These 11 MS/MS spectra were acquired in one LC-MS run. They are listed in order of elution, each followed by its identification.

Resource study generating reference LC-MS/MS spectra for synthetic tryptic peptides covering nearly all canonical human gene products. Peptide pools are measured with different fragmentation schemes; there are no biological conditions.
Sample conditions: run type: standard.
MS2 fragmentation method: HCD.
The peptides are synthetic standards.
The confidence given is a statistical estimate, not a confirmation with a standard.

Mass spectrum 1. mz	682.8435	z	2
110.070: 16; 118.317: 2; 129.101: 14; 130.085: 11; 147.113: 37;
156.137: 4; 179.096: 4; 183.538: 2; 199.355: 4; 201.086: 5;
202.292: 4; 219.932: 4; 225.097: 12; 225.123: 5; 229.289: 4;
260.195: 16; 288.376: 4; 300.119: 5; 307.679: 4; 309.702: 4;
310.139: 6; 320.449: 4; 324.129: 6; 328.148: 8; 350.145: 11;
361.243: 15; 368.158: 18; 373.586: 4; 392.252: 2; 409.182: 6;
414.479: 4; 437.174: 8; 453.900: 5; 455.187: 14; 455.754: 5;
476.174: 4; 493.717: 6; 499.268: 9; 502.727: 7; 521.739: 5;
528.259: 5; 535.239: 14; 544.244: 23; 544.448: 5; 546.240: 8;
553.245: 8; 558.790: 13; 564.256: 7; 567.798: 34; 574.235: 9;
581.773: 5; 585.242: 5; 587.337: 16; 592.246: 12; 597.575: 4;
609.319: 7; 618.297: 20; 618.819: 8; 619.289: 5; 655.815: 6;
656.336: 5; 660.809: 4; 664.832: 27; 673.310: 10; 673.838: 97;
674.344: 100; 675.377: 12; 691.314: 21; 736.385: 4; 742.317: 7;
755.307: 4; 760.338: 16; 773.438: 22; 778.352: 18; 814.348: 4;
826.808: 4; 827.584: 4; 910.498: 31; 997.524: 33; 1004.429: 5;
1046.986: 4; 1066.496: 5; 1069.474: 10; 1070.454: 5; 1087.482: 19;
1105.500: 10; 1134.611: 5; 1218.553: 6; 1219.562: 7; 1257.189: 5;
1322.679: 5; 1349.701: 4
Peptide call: ETHSHVSPETIK 0.99
Peak labels: 147.113 [y1], 260.195 [y2], 361.243 [y3], 587.337 [y5], 773.438 [y7], 910.498 [y8], 455.754 [y8(2+)], 997.524 [y9], 499.268 [y9(2+)], 1134.611 [y10], 567.798 [y10(2+)], 368.158 [b3], 455.187 [b4], 592.246 [b5], 691.314 [b6], 778.352 [b7], 1004.429 [b9], 502.727 [b9(2+)], 1105.500 [b10], 553.245 [b10(2+)], 1218.553 [b11], 129.101 [y1-18], 130.085 [y1-17], 558.790 [y10-18(2+)], 609.319 [y11-18(2+)], 350.145 [b3-18], 437.174 [b4-18], 574.235 [b5-18], 673.310 [b6-18], 760.338 [b7-18], 493.717 [b9-18(2+)], 1087.482 [b10-18], 544.244 [b10-18(2+)], 673.838 [precursor-18(2+)], 225.097 [HS internal], 310.139 [PET-18 internal], 328.148 [PET internal], 110.070 [immonium H], 674.344 [precursor-18(2+) iso1], 1219.562 [b11 iso1]

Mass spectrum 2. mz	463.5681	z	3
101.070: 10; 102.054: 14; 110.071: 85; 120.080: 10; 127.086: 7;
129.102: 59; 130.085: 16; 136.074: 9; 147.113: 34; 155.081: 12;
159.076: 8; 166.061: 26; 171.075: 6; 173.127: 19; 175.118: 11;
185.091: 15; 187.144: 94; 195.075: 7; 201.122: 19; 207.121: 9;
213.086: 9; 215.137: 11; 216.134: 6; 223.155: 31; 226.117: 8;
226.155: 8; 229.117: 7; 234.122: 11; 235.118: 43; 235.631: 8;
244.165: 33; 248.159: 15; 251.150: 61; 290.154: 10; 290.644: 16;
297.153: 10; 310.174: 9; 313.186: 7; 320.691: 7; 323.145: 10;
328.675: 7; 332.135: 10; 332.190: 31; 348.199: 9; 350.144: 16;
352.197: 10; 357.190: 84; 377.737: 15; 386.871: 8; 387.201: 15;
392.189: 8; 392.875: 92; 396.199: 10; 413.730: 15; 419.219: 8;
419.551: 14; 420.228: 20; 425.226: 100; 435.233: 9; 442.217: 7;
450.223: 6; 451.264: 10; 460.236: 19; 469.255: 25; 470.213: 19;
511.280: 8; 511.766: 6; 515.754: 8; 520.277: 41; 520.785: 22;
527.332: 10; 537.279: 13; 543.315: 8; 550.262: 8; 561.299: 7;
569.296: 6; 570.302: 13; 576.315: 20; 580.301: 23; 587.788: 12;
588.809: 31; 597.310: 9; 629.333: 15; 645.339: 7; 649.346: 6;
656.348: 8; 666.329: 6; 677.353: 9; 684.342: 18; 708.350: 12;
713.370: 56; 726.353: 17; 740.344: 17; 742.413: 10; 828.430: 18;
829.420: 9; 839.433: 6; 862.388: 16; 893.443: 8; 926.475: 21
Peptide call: DPHLSLEQHGQK 0.99
Peak labels: 147.113 [y1], 332.190 [y3], 469.255 [y4], 597.310 [y5], 726.353 [y6], 839.433 [y7], 420.228 [y7(2+)], 926.475 [y8], 520.277 [y9(2+)], 588.809 [y10(2+)], 392.875 [y10(3+)], 425.226 [y11(3+)], 213.086 [b2], 350.144 [b3], 550.262 [b5], 129.102 [y1-18], 130.085 [y1-17], 290.644 [y5-17(2+)], 708.350 [y6-18], 511.280 [y9-18(2+)], 511.766 [y9-17(2+)], 580.301 [y10-17(2+)], 195.075 [b2-18], 332.135 [b3-18], 645.339 [b6-18], 185.091 [a2], 323.145 [QHG internal], 435.233 [PHLS internal], 451.264 [HLSL internal], 101.070 [immonium Q], 102.054 [immonium E], 110.071 [immonium H]

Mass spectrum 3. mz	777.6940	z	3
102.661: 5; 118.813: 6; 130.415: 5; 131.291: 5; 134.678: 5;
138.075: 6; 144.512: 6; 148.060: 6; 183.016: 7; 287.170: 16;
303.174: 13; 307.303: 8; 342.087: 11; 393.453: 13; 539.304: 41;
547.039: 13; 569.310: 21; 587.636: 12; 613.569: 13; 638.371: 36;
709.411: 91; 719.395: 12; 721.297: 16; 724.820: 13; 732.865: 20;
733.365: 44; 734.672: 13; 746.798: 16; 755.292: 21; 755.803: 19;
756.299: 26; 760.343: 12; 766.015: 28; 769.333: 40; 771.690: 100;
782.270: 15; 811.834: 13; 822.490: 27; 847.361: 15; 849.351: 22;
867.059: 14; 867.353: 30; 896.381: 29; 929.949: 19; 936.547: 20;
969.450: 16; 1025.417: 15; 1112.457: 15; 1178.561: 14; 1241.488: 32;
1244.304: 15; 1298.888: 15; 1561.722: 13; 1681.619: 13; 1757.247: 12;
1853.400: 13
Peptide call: EESQHQQPDDSNNIAVHVQR 0.90
Peak labels: 303.174 [y2], 539.304 [y4], 638.371 [y5], 709.411 [y6], 822.490 [y7], 936.547 [y8], 569.310 [y10(2+)], 732.865 [y13(2+)], 867.353 [b7], 755.292 [b13(2+)], 811.834 [b14(2+)], 847.361 [b15(2+)], 721.297 [b6-18], 849.351 [b7-18], 771.690 [precursor-18(3+)]

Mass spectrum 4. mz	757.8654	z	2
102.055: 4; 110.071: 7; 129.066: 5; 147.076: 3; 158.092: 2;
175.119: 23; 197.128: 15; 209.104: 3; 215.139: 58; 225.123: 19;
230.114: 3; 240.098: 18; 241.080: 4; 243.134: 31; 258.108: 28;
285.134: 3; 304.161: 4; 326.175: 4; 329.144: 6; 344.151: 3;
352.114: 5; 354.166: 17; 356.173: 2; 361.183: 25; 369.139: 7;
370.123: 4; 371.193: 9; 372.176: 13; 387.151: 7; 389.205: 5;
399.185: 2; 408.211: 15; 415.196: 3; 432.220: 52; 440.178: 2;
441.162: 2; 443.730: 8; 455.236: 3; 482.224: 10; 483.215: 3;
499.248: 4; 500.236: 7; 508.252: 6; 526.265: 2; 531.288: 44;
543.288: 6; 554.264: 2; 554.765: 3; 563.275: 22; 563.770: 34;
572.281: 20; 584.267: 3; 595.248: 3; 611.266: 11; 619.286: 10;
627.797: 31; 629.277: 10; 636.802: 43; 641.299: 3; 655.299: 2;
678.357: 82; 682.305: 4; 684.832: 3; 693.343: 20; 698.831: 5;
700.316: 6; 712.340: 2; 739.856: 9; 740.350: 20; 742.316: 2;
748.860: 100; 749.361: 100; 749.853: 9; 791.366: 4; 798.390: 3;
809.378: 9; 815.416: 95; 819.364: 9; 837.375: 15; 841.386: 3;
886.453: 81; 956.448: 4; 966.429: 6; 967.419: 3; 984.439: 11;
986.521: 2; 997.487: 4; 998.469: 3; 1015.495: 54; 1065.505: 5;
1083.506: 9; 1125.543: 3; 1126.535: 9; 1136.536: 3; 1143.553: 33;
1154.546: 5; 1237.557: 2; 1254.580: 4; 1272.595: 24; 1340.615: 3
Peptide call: ELEQEAHFVAGER 0.99
Peak labels: 175.119 [y1], 304.161 [y2], 361.183 [y3], 432.220 [y4], 531.288 [y5], 678.357 [y6], 815.416 [y7], 408.211 [y7(2+)], 886.453 [y8], 443.730 [y8(2+)], 1015.495 [y9], 508.252 [y9(2+)], 1143.553 [y10], 572.281 [y10(2+)], 1272.595 [y11], 636.802 [y11(2+)], 693.343 [y12(2+)], 243.134 [b2], 372.176 [b3], 500.236 [b4], 629.277 [b5], 700.316 [b6], 837.375 [b7], 984.439 [b8], 1083.506 [b9], 1154.546 [b10], 1340.615 [b12], 158.092 [y1-17], 415.196 [y4-17], 798.390 [y7-17], 997.487 [y9-18], 998.469 [y9-17], 499.248 [y9-18(2+)], 1125.543 [y10-18], 1126.535 [y10-17], 563.275 [y10-18(2+)], 563.770 [y10-17(2+)], 1254.580 [y11-18], 627.797 [y11-18(2+)], 684.832 [y12-17(2+)], 225.123 [b2-18], 354.166 [b3-18], 482.224 [b4-18], 611.266 [b5-18], 682.305 [b6-18], 819.364 [b7-18], 966.429 [b8-18], 967.419 [b8-17], 1065.505 [b9-18], 1136.536 [b10-18], 102.055 [a1], 215.139 [a2], 809.378 [a7], 956.448 [a8], 748.860 [precursor-18(2+)], 129.066 [AG internal], 209.104 [AH internal], 230.114 [EQ-28 internal], 240.098 [EQ-18 internal], 258.108 [EQ internal], 285.134 [HF internal], 329.144 [QEA internal], 356.173 [AHF internal], 369.139 [EQE-18 internal], 371.193 [LEQ internal], 387.151 [EQE internal], 110.071 [immonium H], 749.361 [precursor-18(2+) iso1]

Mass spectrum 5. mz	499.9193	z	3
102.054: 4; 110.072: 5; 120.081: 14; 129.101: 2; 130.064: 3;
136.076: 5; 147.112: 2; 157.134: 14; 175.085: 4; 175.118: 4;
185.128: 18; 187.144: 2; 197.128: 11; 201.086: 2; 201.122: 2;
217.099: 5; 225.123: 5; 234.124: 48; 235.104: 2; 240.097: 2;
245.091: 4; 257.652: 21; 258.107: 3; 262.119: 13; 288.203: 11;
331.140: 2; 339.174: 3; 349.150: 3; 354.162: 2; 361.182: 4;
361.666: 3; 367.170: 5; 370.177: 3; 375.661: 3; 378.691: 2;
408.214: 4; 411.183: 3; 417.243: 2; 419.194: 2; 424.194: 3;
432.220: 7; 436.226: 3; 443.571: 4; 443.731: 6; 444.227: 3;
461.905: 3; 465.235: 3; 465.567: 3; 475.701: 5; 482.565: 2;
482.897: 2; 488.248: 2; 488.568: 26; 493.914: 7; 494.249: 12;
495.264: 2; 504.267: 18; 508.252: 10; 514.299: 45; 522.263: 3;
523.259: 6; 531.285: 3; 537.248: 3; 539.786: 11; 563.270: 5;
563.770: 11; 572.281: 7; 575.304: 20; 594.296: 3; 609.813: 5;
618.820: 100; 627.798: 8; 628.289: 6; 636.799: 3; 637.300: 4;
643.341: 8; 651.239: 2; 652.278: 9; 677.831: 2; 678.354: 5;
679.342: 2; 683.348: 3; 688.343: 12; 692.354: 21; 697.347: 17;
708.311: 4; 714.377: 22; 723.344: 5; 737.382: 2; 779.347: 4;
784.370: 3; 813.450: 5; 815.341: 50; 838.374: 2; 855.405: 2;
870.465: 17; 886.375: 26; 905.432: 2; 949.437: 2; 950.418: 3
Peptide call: NFSAAHGVAEPELR 0.99
Peak labels: 175.118 [y1], 288.203 [y2], 417.243 [y3], 514.299 [y4], 257.652 [y4(2+)], 643.341 [y5], 714.377 [y6], 813.450 [y7], 870.465 [y8], 504.267 [y9(2+)], 539.786 [y10(2+)], 575.304 [y11(2+)], 618.820 [y12(2+)], 692.354 [y13(2+)], 461.905 [y13(3+)], 262.119 [b2], 349.150 [b3], 628.289 [b6], 784.370 [b8], 855.405 [b9], 697.347 [y6-17], 495.264 [y9-18(2+)], 609.813 [y12-18(2+)], 683.348 [y13-18(2+)], 245.091 [b2-17], 331.140 [b3-18], 234.124 [a2], 493.914 [precursor-18(3+)], 494.249 [precursor-17(3+)], 201.086 [AE internal], 367.170 [SAAH internal], 102.054 [immonium E], 110.072 [immonium H], 120.081 [immonium F]

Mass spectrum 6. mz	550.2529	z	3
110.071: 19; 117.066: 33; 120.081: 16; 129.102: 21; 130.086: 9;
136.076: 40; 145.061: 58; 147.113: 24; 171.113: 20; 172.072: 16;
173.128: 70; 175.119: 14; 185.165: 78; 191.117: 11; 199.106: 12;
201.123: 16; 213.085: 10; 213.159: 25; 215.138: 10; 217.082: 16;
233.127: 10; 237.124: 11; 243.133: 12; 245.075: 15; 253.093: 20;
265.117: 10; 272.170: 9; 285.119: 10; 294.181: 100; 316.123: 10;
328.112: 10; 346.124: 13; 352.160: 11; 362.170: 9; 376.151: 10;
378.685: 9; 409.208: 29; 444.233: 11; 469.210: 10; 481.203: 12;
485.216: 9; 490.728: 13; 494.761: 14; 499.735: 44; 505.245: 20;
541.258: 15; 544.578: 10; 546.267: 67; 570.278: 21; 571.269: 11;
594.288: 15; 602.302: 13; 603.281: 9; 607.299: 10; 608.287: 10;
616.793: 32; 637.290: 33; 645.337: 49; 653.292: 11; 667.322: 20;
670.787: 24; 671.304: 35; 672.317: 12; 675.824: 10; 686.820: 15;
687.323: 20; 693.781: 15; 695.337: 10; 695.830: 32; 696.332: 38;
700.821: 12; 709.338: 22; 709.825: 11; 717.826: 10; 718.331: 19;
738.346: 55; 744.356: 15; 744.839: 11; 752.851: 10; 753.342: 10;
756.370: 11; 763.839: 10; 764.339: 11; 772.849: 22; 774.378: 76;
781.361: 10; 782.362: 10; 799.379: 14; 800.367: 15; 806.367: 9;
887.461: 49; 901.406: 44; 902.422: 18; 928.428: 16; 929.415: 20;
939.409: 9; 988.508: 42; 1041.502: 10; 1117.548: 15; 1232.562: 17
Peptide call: SGNGTDETLEVHDFK 0.99
Peak labels: 147.113 [y1], 294.181 [y2], 409.208 [y3], 546.267 [y4], 645.337 [y5], 774.378 [y6], 887.461 [y7], 444.233 [y7(2+)], 988.508 [y8], 494.761 [y8(2+)], 1117.548 [y9], 616.793 [y10(2+)], 667.322 [y11(2+)], 695.830 [y12(2+)], 752.851 [y13(2+)], 781.361 [y14(2+)], 145.061 [b2], 316.123 [b4], 129.102 [y1-18], 130.086 [y1-17], 756.370 [y6-18], 378.685 [y6-18(2+)], 686.820 [y12-18(2+)], 772.849 [y14-17(2+)], 117.066 [a2], 544.578 [precursor-17(3+)], 172.072 [GN internal], 215.138 [TL internal], 217.082 [TD internal], 243.133 [LE internal], 245.075 [DE internal], 253.093 [HD internal], 328.112 [TDE-18 internal], 346.124 [TDE internal], 352.160 [VHD internal], 481.203 [EVHD internal], 110.071 [immonium H], 120.081 [immonium F], 687.323 [y12-18(2+) iso1], 696.332 [y12(2+) iso1]

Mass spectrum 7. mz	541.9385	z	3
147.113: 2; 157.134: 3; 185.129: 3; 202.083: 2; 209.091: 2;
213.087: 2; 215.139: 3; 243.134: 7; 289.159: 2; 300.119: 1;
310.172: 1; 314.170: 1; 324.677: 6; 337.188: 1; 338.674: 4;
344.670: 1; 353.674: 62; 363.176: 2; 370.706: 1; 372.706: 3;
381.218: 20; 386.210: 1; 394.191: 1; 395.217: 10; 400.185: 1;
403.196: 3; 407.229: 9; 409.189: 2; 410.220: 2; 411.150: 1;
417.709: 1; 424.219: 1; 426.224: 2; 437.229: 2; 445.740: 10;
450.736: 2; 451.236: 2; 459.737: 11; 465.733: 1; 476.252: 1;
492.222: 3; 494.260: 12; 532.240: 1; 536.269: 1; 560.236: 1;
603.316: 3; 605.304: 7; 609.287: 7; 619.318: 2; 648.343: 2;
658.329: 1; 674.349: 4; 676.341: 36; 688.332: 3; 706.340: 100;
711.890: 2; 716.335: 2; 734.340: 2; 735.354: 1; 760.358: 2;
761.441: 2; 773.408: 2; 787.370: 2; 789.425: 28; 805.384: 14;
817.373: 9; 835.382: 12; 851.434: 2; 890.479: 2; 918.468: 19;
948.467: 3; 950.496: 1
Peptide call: GPAHELALEPDSPYK 0.99
Peak labels: 147.113 [y1], 407.229 [y3], 494.260 [y4], 609.287 [y5], 706.340 [y6], 353.674 [y6(2+)], 835.382 [y7], 948.467 [y8], 363.176 [b4], 492.222 [b5], 605.304 [b6], 676.341 [b7], 338.674 [b7(2+)], 789.425 [b8], 395.217 [b8(2+)], 918.468 [b9], 459.737 [b9(2+)], 476.252 [y4-18], 688.332 [y6-18], 344.670 [y6-18(2+)], 817.373 [y7-18], 409.189 [y7-18(2+)], 465.733 [y8-18(2+)], 658.329 [b7-18], 386.210 [b8-18(2+)], 450.736 [b9-18(2+)], 648.343 [a7], 157.134 [LA-28 internal], 185.129 [LA internal], 213.087 [PD internal], 215.139 [EL-28 internal], 243.134 [EL internal], 300.119 [PDS internal], 314.170 [ELA internal], 560.236 [PDSPY internal], 619.318 [PAHELA internal], 451.236 [b9-18(2+) iso1]

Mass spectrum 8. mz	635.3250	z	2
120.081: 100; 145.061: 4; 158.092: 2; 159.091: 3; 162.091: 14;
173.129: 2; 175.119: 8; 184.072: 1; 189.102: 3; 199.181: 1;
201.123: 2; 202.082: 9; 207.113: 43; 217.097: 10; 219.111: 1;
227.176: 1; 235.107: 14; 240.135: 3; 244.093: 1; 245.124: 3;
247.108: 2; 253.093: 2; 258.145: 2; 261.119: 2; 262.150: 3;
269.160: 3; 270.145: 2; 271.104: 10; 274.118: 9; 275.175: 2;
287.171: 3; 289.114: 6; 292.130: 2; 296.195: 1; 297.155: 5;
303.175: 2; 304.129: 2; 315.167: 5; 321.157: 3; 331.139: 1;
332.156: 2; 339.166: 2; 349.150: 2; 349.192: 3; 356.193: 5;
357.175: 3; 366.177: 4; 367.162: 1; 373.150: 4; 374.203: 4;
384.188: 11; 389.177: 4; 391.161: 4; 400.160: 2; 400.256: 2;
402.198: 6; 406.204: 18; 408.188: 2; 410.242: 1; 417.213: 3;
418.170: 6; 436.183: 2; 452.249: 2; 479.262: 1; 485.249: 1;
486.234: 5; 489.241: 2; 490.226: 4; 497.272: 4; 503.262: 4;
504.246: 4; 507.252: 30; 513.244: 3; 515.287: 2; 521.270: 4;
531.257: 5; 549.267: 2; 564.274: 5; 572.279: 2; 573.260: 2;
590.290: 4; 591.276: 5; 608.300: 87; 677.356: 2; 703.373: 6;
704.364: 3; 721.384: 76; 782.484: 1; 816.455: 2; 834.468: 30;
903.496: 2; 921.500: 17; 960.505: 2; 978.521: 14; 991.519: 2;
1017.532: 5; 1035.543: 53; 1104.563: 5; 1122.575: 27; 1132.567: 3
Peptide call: FSGGSLLTTGSSR 0.99
Peak labels: 175.119 [y1], 262.150 [y2], 406.204 [y4], 507.252 [y5], 608.300 [y6], 721.384 [y7], 834.468 [y8], 921.500 [y9], 978.521 [y10], 1035.543 [y11], 1122.575 [y12], 235.107 [b2], 292.130 [b3], 349.150 [b4], 436.183 [b5], 549.267 [b6], 158.092 [y1-17], 245.124 [y2-17], 332.156 [y3-17], 389.177 [y4-17], 489.241 [y5-18], 490.226 [y5-17], 590.290 [y6-18], 591.276 [y6-17], 703.373 [y7-18], 704.364 [y7-17], 816.455 [y8-18], 903.496 [y9-18], 452.249 [y9-18(2+)], 960.505 [y10-18], 1017.532 [y11-18], 1104.563 [y12-18], 217.097 [b2-18], 274.118 [b3-18], 331.139 [b4-18], 418.170 [b5-18], 531.257 [b6-18], 207.113 [a2], 321.157 [a4], 408.188 [a5], 521.270 [a6], 145.061 [SG internal], 173.129 [SL-28 internal], 184.072 [SGG-18 internal], 199.181 [LL-28 internal], 201.123 [SL internal], 202.082 [SGG internal], 227.176 [LL internal], 240.135 [GSL-18 internal], 258.145 [GSL internal], 289.114 [SGGS internal], 315.167 [GGSL internal], 120.081 [immonium F]

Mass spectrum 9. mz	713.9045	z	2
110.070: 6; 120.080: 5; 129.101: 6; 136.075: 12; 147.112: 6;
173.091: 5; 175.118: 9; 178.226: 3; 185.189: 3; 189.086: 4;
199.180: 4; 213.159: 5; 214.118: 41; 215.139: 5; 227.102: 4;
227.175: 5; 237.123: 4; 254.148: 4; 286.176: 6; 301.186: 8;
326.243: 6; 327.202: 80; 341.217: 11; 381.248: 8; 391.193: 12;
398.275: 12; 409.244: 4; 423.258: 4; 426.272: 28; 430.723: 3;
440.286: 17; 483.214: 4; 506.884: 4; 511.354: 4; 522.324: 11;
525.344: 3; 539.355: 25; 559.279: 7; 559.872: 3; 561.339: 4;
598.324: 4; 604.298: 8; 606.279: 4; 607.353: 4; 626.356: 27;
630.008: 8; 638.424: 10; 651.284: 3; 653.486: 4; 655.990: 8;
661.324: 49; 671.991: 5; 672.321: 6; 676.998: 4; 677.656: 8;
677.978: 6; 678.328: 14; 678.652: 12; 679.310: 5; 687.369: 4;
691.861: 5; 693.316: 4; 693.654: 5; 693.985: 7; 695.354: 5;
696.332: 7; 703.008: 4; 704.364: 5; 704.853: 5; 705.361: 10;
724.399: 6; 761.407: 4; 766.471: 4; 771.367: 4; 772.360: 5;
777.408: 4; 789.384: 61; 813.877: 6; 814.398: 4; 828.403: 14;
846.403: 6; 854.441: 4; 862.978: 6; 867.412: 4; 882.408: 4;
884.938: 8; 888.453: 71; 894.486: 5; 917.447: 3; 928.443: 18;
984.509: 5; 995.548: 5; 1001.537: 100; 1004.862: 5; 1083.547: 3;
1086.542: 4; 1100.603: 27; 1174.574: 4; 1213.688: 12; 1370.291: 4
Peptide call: VNLVLVQGNVSER 0.99
Peak labels: 175.118 [y1], 391.193 [y3], 661.324 [y6], 789.384 [y7], 888.453 [y8], 1001.537 [y9], 1100.603 [y10], 1213.688 [y11], 607.353 [y11(2+)], 214.118 [b2], 327.202 [b3], 426.272 [b4], 539.355 [b5], 638.424 [b6], 771.367 [y7-18], 772.360 [y7-17], 984.509 [y9-17], 409.244 [b4-17], 522.324 [b5-17], 398.275 [a4], 213.159 [LV internal], 326.243 [LVL internal], 341.217 [LVQ internal], 440.286 [NLVL internal]

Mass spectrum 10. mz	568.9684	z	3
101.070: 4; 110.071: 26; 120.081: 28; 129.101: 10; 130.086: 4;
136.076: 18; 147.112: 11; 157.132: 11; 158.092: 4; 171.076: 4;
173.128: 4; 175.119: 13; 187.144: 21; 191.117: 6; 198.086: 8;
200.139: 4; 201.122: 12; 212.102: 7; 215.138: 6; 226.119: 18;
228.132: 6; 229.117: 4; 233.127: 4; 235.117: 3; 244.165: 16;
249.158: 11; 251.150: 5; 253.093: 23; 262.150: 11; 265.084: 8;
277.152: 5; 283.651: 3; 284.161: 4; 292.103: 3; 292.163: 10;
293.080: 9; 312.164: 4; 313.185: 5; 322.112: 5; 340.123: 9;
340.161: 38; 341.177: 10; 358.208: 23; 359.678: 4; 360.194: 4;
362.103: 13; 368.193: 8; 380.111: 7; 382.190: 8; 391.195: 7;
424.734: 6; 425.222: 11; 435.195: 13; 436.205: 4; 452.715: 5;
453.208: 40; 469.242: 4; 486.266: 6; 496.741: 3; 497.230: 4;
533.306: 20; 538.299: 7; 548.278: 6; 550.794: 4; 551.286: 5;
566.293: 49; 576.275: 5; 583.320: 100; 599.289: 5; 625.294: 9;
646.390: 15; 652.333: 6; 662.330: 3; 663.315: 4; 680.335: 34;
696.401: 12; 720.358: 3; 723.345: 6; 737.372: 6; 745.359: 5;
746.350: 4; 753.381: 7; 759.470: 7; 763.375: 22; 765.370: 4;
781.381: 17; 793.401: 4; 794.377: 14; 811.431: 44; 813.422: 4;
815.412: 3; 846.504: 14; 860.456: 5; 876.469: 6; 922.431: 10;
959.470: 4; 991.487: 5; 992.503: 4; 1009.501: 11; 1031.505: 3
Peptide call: HDSILNTIDIPQNPK 0.99
Peak labels: 147.112 [y1], 244.165 [y2], 358.208 [y3], 486.266 [y4], 583.320 [y5], 292.163 [y5(2+)], 696.401 [y6], 811.431 [y7], 253.093 [b2], 340.123 [b3], 453.208 [b4], 566.293 [b5], 283.651 [b5(2+)], 680.335 [b6], 781.381 [b7], 391.195 [b7(2+)], 1009.501 [b9], 129.101 [y1-18], 130.086 [y1-17], 341.177 [y3-17], 469.242 [y4-17], 322.112 [b3-18], 435.195 [b4-18], 548.278 [b5-18], 662.330 [b6-18], 663.315 [b6-17], 763.375 [b7-18], 382.190 [b7-18(2+)], 991.487 [b9-18], 496.741 [b9-17(2+)], 538.299 [a5], 173.128 [SI-28 internal], 187.144 [TI-28 internal], 200.139 [LN-28 internal], 201.122 [SI internal], 212.102 [NP internal], 215.138 [TI internal], 226.119 [PQ internal], 228.132 [LN internal], 229.117 [ID internal], 340.161 [PQN internal], 101.070 [immonium Q], 110.071 [immonium H]

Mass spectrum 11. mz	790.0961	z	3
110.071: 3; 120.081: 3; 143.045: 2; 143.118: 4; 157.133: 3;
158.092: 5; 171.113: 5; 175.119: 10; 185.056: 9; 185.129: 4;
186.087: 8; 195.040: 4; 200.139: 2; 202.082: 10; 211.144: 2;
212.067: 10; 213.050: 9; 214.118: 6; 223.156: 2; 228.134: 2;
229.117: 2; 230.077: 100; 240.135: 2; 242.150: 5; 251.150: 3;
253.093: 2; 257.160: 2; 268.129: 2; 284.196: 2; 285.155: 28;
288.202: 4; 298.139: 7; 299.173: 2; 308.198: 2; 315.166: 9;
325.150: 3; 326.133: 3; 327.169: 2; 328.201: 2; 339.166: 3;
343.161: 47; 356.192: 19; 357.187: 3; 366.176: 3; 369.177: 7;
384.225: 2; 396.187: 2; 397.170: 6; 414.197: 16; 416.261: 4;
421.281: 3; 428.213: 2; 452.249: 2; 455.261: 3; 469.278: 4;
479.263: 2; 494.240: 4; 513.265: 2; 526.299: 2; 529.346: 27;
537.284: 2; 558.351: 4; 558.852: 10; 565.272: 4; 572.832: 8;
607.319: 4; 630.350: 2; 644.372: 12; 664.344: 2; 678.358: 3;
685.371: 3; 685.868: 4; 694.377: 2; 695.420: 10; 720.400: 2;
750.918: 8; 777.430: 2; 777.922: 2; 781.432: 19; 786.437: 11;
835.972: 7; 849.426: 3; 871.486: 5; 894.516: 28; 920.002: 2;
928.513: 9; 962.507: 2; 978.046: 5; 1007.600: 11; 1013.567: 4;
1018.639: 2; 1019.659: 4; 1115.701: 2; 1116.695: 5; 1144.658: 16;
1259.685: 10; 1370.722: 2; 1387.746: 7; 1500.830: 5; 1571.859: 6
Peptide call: DNLAVNAVALQDHILHDLQLR 0.99
Peak labels: 175.119 [y1], 288.202 [y2], 416.261 [y3], 529.346 [y4], 644.372 [y5], 781.432 [y6], 894.516 [y7], 1007.600 [y8], 1144.658 [y9], 572.832 [y9(2+)], 1259.685 [y10], 630.350 [y10(2+)], 1387.746 [y11], 694.377 [y11(2+)], 1500.830 [y12], 750.918 [y12(2+)], 1571.859 [y13], 786.437 [y13(2+)], 835.972 [y14(2+)], 871.486 [y15(2+)], 928.513 [y16(2+)], 978.046 [y17(2+)], 1013.567 [y18(2+)], 230.077 [b2], 343.161 [b3], 414.197 [b4], 513.265 [b5], 158.092 [y1-17], 1370.722 [y11-17], 685.371 [y11-18(2+)], 685.868 [y11-17(2+)], 777.430 [y13-18(2+)], 777.922 [y13-17(2+)], 920.002 [y16-17(2+)], 212.067 [b2-18], 213.050 [b2-17], 325.150 [b3-18], 326.133 [b3-17], 396.187 [b4-18], 397.170 [b4-17], 202.082 [a2], 315.166 [a3], 143.118 [AV-28 internal], 157.133 [LA-28 internal], 171.113 [AV internal], 185.129 [LA internal], 186.087 [NA internal], 200.139 [NL-28 internal], 214.118 [VN internal], 223.156 [HI-28 internal], 228.134 [NL internal], 229.117 [DL internal], 242.150 [LQ internal], 251.150 [HI internal], 253.093 [DH internal], 284.196 [LAV internal], 285.155 [AVN internal], 299.173 [NLA internal], 356.192 [AVNA internal], 366.176 [DHI internal], 384.225 [VNAV internal], 428.213 [ALQD internal], 479.263 [DHIL internal], 494.240 [LQDH internal], 110.071 [immonium H]